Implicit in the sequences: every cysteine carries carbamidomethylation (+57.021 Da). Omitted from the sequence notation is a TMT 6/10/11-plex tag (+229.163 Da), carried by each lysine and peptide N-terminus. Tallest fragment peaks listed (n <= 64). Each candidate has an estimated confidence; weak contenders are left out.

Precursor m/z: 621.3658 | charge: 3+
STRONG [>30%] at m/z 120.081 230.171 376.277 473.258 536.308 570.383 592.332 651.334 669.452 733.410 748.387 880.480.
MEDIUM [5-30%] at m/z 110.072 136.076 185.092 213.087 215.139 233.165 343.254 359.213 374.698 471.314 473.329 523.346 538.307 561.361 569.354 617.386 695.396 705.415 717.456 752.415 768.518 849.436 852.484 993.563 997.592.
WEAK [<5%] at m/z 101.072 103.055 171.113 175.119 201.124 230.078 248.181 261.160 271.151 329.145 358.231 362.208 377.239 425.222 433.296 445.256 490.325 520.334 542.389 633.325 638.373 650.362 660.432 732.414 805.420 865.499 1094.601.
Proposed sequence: GALVVVNDLGGDFK
Probability correct: 0.99
Chemical formula: C79[13C]8H142N18[15N]2O24
Theoretical neutral mass: 1861.0715 Da
Error: +2.2 ppm
Bond coverage: 11 of 13
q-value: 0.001
From protein: Peroxisomal multifunctional enzyme type 2 (HSD17B4, P51659)
Protein positions: 33-46
Taxon: Homo sapiens
Measured neutral mass: 1861.076 Da
Residues whose order the peaks leave open: G1-A2, N7-D8
Identified fragments: y1 (376.28) | y2 (523.35) | y3 (638.37) | y4 (695.40) | y5 (752.42) | y6 (865.50) | b2 (358.23) | b3 (471.31) | b4 (570.38) | b5 (669.45) | b6 (768.52) | b8 (997.59) | a4 (542.39) | int GGD (230.08) | int VND (329.15) | imm. F (120.08) | cleaved tag (230.17)
Probably co-isolated: FIAVGYVDDTQFVR (3+, m/z 620.34): y1 (175.12) | b2 (490.33) | b3 (561.36) | y5 (650.36) | b4 (660.43) | b5 (717.46)

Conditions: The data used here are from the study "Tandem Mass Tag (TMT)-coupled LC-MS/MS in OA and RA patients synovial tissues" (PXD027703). Sample origin: Homo sapiens. The sample: run type: fraction series; material: synovial tissue; mixed groups: rheumatoid arthritis pools and osteoarthritis pools; extract: high pH reversed-phase peptide fraction. enzyme=trypsin. Tandem mass spectra were obtained on Q Exactive by means of HCD fragmentation.